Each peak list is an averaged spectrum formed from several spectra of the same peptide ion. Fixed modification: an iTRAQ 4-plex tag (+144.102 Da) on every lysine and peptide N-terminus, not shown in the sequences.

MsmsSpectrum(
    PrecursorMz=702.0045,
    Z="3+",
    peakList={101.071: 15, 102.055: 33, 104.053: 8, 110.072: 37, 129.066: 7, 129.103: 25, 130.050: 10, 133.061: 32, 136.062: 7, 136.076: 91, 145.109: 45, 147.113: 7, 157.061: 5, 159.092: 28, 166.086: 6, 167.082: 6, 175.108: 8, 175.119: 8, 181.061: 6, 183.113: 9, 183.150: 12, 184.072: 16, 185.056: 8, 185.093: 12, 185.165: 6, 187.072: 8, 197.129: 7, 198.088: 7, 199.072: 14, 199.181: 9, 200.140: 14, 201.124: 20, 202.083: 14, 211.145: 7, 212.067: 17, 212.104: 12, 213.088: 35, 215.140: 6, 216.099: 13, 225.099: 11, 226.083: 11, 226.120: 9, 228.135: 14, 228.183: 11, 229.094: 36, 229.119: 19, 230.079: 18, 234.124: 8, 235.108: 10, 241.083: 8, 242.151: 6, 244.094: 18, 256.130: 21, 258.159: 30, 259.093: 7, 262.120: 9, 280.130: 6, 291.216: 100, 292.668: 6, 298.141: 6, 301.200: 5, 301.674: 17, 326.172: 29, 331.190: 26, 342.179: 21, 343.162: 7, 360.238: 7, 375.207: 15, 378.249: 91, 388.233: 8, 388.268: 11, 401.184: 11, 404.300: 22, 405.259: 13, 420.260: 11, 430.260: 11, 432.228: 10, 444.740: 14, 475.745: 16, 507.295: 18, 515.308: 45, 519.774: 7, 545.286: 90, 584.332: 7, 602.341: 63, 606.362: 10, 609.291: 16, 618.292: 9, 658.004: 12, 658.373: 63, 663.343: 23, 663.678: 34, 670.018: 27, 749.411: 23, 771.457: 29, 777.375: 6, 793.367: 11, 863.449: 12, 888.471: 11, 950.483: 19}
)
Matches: {"WVDLLSS[+79.9663]ESNFSHSK": "50%", "WVDLLS[+79.9663]SESNFSHSK": "45%"}
The peaks do not settle the modification site.
Peak identities, assuming the first:
291.216  y1 +K
378.249  y2 +S
515.308  y3 +H
258.159  y3++
602.341  y4 +S
301.674  y4++
749.411  y5 +F
375.207  y5++
863.449  y6 +N
432.228  y6++
950.483  y7 +S
475.745  y7++
331.190  b1 +W
430.260  b2 +V
545.286  b3 +D
658.373  b4 +L
771.457  b5 +L
360.238  y2-H2O
584.332  y4-H2O
292.668  y4-H2O++
618.292  y10-H3PO4++
183.113  internal-LS-H2O
184.072  internal-SN-H2O
201.124  internal-LS
202.083  internal-SN
225.099  internal-SH
229.119  internal-DL
234.124  internal-NF-CO
235.108  internal-FS
262.120  internal-NF
102.055  imm(E)
110.072  imm(H)
159.092  imm(W)
145.109  intact tag

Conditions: This one is from Plasmodium falciparum. Note that fragmentation was by HCD.